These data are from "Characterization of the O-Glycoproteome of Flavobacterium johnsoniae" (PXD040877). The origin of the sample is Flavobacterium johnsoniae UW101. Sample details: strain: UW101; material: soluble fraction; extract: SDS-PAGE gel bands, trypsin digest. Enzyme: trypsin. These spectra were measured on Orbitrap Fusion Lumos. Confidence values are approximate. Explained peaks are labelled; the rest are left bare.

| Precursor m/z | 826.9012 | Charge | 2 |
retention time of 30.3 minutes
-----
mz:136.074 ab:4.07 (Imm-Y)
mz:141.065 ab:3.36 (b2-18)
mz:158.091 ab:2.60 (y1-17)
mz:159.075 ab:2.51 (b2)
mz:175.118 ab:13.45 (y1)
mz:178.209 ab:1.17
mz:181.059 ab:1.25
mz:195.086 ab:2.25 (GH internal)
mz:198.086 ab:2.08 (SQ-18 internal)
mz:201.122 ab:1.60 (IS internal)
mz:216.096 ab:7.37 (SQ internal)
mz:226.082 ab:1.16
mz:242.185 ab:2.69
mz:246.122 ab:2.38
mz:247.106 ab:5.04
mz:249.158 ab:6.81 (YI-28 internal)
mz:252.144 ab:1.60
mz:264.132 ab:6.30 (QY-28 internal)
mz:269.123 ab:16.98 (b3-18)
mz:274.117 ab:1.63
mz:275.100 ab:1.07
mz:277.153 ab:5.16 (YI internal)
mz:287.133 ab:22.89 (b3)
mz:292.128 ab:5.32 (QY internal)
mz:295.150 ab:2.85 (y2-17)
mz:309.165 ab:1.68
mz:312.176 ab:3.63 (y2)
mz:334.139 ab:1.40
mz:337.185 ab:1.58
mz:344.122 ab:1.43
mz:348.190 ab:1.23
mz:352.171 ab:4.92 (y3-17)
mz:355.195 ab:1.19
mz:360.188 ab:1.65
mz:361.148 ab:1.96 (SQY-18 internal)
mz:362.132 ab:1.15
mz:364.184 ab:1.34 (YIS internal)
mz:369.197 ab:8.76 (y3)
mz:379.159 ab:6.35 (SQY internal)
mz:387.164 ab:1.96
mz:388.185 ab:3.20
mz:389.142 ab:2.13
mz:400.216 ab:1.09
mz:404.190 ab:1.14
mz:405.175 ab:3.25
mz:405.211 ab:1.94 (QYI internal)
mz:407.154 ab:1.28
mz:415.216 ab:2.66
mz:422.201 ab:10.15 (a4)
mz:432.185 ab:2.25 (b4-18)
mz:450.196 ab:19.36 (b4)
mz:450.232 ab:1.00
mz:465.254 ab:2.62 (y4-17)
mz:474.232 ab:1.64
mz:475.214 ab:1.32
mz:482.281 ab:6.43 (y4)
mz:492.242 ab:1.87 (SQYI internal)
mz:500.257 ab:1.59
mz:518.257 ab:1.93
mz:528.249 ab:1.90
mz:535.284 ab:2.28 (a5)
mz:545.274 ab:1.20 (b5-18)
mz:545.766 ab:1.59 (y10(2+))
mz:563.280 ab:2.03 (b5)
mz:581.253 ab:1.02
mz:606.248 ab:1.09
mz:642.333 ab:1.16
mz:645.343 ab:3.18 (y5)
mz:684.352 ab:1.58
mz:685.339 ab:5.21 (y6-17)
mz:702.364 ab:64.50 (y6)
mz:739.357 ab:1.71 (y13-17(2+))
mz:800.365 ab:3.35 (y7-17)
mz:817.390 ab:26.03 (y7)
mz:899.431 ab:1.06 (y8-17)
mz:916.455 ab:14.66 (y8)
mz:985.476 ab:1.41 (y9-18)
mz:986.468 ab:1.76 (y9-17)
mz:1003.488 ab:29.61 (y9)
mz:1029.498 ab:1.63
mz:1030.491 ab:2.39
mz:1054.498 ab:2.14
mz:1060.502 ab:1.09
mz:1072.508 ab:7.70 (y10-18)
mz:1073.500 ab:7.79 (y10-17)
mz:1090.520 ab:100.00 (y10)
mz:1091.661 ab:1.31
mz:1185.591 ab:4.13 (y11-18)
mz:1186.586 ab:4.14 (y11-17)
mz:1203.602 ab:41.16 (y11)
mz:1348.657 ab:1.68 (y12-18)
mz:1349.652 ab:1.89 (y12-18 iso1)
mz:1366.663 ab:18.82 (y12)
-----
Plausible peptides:
1. ASQYISSVDGYLGHR (99%)
Modifications: none
Molecular formula: C72H109N21O24
Error: -4.6 ppm
Share of listed intensity explained: 88%
Cleavages seen: 13 of 14
Protein match: Antibiotic biosynthesis monooxygenase (Fjoh_3494, A5FE70)
Taxon: Flavobacterium johnsoniae
Residues whose order the peaks leave open: A1-S2